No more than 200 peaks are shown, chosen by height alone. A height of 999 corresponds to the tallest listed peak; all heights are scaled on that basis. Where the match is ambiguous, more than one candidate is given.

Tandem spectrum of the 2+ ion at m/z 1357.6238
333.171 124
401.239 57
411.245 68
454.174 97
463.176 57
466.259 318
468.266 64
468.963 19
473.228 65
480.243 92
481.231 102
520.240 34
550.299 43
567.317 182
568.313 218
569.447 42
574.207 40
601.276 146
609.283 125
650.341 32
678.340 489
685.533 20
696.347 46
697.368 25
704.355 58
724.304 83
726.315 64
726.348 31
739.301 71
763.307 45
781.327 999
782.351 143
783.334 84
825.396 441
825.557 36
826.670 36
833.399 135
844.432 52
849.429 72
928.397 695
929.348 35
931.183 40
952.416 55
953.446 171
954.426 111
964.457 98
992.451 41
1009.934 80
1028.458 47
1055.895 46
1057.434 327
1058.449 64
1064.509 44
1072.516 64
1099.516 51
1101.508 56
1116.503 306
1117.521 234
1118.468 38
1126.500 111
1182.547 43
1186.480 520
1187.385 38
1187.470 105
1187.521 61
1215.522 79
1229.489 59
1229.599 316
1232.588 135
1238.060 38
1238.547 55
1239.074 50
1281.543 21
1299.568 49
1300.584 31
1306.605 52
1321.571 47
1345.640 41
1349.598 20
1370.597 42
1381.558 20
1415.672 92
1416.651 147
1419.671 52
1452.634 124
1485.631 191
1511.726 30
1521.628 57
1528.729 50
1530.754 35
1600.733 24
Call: [Gln->pyro-Glu]-QQILTEEQYLDALEEFGDEFDAK
Reliability: firm
Lower-ranked matches: none
Modified residues: cyclisation to pyroglutamate on the N-terminus
Monoisotopic mass: 2713.2283 Da
Explained intensity: 58%
Species: Escherichia coli
Neutral mass: 2713.233 Da
Order taken from the database: Q1-Q2, D21-K23
Interpreted peaks:
- y3, 333.17
- int(EEFG), 463.18
- b4, 466.26
- y4, 480.24
- b5, 567.32
- y5, 609.28
- b6-H2O, 678.34
- b6, 696.35
- y6, 724.30
- y7-H2O, 763.31
- y7, 781.33
- b7, 825.40
- y8, 928.40
- b8, 953.45
- y17++, 1009.93
- y9, 1057.43
- b9, 1116.50
- y10, 1186.48
- b10, 1229.60
- y21++, 1238.06
- y11-H2O, 1281.54
- y11, 1299.57
- y12, 1370.60
- b12, 1415.67
- y13, 1485.63
- b13-NH3, 1511.73
- b13, 1528.73

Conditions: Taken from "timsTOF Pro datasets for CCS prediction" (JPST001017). Biological source: Escherichia coli. Recorded for this sample: run type: fraction series; extract: tryptic digest, SCX StageTip fractionation; fraction: SCX fraction 1. The digesting enzyme was trypsin. The spectra were recorded on timsTOF Pro.